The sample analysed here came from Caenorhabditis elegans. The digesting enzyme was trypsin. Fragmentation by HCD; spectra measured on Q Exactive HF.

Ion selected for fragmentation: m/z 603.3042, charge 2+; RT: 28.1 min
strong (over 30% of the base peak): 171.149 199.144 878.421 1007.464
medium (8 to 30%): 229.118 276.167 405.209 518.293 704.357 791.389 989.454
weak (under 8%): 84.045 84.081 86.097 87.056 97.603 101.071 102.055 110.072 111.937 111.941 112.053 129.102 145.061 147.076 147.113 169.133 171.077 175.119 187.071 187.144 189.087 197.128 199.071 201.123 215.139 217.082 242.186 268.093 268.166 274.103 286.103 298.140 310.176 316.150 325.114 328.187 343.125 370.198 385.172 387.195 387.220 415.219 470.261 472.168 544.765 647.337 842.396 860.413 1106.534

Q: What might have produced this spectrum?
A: VVESSGEIETR (prob. 99%)

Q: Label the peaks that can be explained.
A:
84.045,imm. E-H2O
86.097,imm. L/I
102.055,imm. E
145.061,internal SG
171.149,a2
175.119,y1
187.071,internal GE
189.087,internal ES-CO
199.071,internal ES-H2O
199.144,b2
201.123,internal VE-CO
217.082,internal ES
229.118,internal VE
274.103,internal SGE
276.167,y2
298.140,internal VES-H2O
310.176,b3-H2O
316.150,internal VES
328.187,b3
387.195,y3-H2O
405.209,y3
415.219,b4
518.293,y4
544.765,y10-H2O^2
647.337,y5
704.357,y6
791.389,y7
860.413,y8-H2O
878.421,y8
989.454,y9-H2O
1007.464,y9
1106.534,y10

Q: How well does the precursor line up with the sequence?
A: The calculated m/z comes out at 603.3040, for an error of +0.2 ppm.

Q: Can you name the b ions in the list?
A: b2, b3 and b4.

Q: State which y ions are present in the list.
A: y1, y2, y3, y4, y5, y6, y7, y8, y9 and y10.

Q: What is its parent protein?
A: Prion-like-(Q/N-rich)-domain-bearing protein (CELE_Y43F8B.1, B7FAR9), residues 675 to 685.